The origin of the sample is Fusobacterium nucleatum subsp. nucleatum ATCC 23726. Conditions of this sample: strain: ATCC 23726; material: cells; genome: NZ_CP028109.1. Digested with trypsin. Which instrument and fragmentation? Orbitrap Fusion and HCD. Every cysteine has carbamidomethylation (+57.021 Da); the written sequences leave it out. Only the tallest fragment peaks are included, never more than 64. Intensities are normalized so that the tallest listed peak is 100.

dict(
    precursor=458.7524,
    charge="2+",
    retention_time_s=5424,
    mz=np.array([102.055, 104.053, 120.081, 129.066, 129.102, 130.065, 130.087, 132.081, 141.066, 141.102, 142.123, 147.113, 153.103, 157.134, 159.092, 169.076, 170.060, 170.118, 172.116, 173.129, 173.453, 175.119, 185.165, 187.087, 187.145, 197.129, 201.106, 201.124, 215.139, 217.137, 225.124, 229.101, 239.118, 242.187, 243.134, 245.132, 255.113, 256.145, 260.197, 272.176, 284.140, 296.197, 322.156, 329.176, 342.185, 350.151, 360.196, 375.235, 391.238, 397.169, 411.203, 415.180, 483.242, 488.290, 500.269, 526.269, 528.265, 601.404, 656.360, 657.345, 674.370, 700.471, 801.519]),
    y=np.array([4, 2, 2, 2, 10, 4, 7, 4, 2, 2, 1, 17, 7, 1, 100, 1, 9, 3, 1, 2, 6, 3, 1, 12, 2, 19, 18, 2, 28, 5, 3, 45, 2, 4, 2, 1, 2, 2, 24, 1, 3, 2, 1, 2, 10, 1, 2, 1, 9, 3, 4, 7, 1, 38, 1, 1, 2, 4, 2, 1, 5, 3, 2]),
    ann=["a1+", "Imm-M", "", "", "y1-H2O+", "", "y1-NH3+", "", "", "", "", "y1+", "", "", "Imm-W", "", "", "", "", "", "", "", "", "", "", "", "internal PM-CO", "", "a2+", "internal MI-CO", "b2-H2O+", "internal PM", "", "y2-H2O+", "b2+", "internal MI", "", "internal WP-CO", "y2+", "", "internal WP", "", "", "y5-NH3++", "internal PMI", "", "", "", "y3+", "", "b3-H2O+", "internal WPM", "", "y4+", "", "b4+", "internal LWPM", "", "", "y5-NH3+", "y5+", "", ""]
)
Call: ELWPMIK 99%
PTMs: none
Chemical formula: C44H69N9O10S
Monoisotopic mass: 915.4888 Da
Bonds covered: 5 of 6
Protein: Alanine racemase domain protein (HMPREF0397_0197, D5RAG2)
Observed mass: 915.490 Da